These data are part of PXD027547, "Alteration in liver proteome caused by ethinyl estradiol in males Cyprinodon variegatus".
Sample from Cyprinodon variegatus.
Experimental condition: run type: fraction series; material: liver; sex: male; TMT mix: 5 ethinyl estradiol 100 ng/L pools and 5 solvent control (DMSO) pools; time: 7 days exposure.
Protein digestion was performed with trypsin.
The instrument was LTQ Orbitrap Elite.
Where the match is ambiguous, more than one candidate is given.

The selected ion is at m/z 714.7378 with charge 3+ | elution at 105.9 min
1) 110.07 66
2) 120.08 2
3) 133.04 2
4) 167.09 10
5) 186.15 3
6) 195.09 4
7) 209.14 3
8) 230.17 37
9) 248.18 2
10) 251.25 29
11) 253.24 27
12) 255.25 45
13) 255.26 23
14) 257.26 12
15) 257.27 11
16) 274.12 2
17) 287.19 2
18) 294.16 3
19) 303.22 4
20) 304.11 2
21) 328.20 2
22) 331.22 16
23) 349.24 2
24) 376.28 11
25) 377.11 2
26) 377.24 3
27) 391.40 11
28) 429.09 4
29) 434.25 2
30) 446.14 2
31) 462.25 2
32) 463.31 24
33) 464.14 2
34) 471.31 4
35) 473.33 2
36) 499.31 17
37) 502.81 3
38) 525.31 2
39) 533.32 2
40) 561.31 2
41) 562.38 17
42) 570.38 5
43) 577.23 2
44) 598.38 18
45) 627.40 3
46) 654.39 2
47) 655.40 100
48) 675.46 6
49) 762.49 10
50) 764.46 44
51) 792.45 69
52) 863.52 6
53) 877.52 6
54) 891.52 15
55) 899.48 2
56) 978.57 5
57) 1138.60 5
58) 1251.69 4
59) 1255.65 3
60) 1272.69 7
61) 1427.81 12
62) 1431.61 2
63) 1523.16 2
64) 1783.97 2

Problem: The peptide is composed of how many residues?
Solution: Residues: 16.

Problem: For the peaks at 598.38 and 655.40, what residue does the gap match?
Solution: Measured gap 57.02 versus residue mass 57.02: a match to glycine (G).

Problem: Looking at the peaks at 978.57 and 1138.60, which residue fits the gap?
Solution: Observed 160.03, residue mass 160.03, matched to cysteine (C) with carbamidomethylation.

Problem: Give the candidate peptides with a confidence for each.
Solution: (tmt)-TPAVGHVLC(cam)TDSLVSK(tmt) 0.99

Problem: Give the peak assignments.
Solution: 655.40 b5 | 792.45 b6 | 110.07 imm H | 764.46 a6 | 230.17 whole tag | 463.31 y2 | 598.38 b4 | 499.31 b3 | 562.38 y3 | 331.22 b1 | 891.52 b7 | 376.28 y1 | 762.49 y5 | 167.09 internal-GH-28 | 877.52 y6 | 675.46 y4 | 1138.60 y8 | 978.57 y7 | 570.38 a4 | 303.22 a1 | 195.09 internal-GH | 1251.69 y9 | 471.31 a3 | 627.40 a5 | 502.81 b8^2 | 294.16 internal-VGH | 462.25 internal-PAVGH | 133.04 imm C(cam) | 377.11 internal-C(cam)TD | 274.12 internal-LC(cam) | 304.11 internal-TDS | 561.31 internal-PAVGHV | 464.14 internal-C(cam)TDS